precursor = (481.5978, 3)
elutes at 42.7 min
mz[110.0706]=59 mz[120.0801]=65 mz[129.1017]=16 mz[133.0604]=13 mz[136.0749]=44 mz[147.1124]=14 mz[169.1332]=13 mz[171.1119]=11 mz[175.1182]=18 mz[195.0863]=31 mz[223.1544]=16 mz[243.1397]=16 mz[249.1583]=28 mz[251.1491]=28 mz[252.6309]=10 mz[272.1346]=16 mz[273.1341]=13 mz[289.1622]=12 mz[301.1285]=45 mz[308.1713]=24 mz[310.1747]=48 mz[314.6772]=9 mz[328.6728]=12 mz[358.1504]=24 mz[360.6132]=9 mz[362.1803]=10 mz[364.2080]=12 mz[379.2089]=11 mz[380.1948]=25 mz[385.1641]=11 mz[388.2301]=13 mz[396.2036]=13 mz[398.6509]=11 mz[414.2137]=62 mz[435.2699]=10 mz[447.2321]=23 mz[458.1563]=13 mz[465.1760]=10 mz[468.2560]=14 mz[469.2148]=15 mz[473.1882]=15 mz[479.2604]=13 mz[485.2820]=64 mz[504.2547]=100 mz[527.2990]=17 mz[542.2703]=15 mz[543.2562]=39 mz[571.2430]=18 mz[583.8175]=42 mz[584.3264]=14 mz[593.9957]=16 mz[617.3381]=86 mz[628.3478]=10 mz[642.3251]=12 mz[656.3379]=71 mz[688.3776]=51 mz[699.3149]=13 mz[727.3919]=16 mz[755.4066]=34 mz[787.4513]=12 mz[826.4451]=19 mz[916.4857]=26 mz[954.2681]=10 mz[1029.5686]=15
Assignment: LYHLEVALGHYK - very strong, 99%
Mods: none
Calculated monoisotopic mass: 1441.7718 Da
Precursor mass error: -0.1 ppm
Share of listed intensity explained: 70%
Backbone bonds with an ion: 10 of 11
Precursor neutral mass: 1441.772 Da
Residues the ladder does not order: L1-Y2
Fragment ions: y4 at 504.2547, y5 at 617.3381, b5 at 656.3379, b3 at 414.2137, imm(H) at 110.0706, y6 at 688.3776, y2 at 310.1747, internal YH at 301.1285, imm(Y) at 136.0749, y10(2+) at 583.8175, internal YHLE at 543.2562, b6 at 755.4066, internal GH at 195.0863, a2 at 249.1583, internal HL at 251.1491, y8 at 916.4857, internal HLE at 380.1948, internal LGH at 308.1713, internal GHY at 358.1504, y3 at 447.2321, b7 at 826.4451, b4 at 527.2990, y1-H2O at 129.1017, internal HL-CO at 223.1544, y9 at 1029.5686, y1 at 147.1124, internal YH-CO at 273.1341, internal HLEV at 479.2604, b3-H2O at 396.2036, b5(2+) at 328.6728, y7 at 787.4513, internal ALGH at 379.2089, internal VA at 171.1119, a5 at 628.3478, internal HLE-H2O at 362.1803, y4(2+) at 252.6309

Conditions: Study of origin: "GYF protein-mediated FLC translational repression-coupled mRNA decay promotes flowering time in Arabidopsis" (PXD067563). Sample from Arabidopsis thaliana. GFP-Trap immunoprecipitation followed by mass spectrometry was used to identify proteins interacting with the GYF1 protein, which regulates FLC mRNA decay and translation and thereby flowering time in Arabidopsis. One-week-old gyf-1 seedlings complemented with pGYF1-GYF1-GFP were compared with wild-type seedlings lacking the GFP fusion, which served as a background control. Sample details: material: seedlings; time: 1 week old; genotype: wild type; treatment: GFP-Trap pull-down; extract: GFP-Trap immunoprecipitate, on-bead digest. The protein sample was treated with trypsin for digestion. Instrument = Orbitrap Eclipse; fragmentation = HCD.